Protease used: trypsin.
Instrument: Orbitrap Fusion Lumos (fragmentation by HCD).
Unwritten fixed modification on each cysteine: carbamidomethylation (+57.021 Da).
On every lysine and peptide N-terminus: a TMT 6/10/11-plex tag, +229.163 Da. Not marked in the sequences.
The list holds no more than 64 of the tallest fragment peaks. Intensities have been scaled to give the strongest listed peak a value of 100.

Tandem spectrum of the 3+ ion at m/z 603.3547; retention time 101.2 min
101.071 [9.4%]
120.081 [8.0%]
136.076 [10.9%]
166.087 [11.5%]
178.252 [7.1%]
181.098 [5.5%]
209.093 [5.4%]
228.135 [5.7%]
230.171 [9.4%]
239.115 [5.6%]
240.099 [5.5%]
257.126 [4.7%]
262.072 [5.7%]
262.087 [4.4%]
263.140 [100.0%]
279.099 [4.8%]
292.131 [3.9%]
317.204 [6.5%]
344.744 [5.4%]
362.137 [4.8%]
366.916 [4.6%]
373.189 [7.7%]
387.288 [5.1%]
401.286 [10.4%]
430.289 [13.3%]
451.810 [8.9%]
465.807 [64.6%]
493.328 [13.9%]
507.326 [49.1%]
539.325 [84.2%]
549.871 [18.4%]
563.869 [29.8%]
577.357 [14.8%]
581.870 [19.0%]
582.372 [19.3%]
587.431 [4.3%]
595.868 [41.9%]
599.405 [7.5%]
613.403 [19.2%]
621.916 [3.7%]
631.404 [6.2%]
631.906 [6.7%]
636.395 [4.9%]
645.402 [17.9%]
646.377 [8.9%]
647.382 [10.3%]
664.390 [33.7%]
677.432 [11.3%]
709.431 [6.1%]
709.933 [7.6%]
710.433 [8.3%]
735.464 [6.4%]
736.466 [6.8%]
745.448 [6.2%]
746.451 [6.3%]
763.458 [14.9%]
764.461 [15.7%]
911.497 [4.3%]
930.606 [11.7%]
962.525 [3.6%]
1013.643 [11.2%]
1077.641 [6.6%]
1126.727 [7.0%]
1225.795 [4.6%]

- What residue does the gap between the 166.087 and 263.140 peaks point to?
  The step is 97.053; proline (P) has residue mass 97.053 and matches it.

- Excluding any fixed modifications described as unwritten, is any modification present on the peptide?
  Yes. The peptide carries the following: oxidation on M5.

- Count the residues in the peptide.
  The peptide is 11 residues long.

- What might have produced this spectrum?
    KTLEM[Oxidation]IVQQPF 99%

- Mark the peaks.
  166.087 (y1), 263.140 (y2), 587.431 (b1), 344.744 (b2++), 401.286 (b3++), 930.606 (b4), 465.807 (b4++), 1077.641 (b5), 539.325 (b5++), 595.868 (b6++), 645.402 (b7++), 709.431 (b8++), 373.189 (y3-H2O), 1013.643 (b5-CH4SO), 1126.727 (b6-CH4SO), 1225.795 (b7-CH4SO), 636.395 (b7-H2O++), 764.461 (b9-H2O++), 228.135 (int(VQ)), 257.126 (int(QQ)), 101.071 (Imm-Q), 120.081 (Imm-F), 230.171 (whole tag), 709.933 (b8++ 13C), 710.433 (b8++ 13C2)